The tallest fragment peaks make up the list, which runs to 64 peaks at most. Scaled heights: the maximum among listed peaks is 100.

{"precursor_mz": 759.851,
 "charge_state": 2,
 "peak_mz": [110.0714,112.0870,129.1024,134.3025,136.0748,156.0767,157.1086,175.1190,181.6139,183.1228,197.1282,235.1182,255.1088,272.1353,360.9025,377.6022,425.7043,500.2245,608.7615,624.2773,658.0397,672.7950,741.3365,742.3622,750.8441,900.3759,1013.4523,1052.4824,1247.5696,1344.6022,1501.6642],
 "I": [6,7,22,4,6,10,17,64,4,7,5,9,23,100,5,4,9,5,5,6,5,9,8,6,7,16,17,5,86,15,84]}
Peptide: RDPHLAC(cam)MAYER
P(correct): 0.99
PTMs: carbamidomethylation on C7
Intensity explained: 70%
From protein: Clathrin heavy chain (NEMVEDRAFT_v1g163153, A7RVC0)
Taxon: Nematostella vectensis
Precursor neutral mass: 1517.687 Da
Stretches of unproven order: R1-D2, P3-H4, A6-C7, M8-A9, Y10-E11
Identified fragments: H immonium (110.0714), R-17 immonium (112.0870), Y immonium (136.0748), y1-18 (157.1086), y1 (175.1190), internal-PH (235.1182), b2-17 (255.1088), b2 (272.1353), b7^2 (425.7043), y10^2 (624.2773), b11^2 (672.7950), prec-18^2 (750.8441), y7 (900.3759), y8 (1013.4523), b9 (1052.4824), y10 (1247.5696), b11 (1344.6022)

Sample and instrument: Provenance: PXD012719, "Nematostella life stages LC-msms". Taxonomy: Nematostella vectensis. The digesting enzyme was trypsin. The mass spectrometer used for acquisition was Q Exactive. Where isotope peaks gave a fragment's charge, it was converted to its singly charged m/z.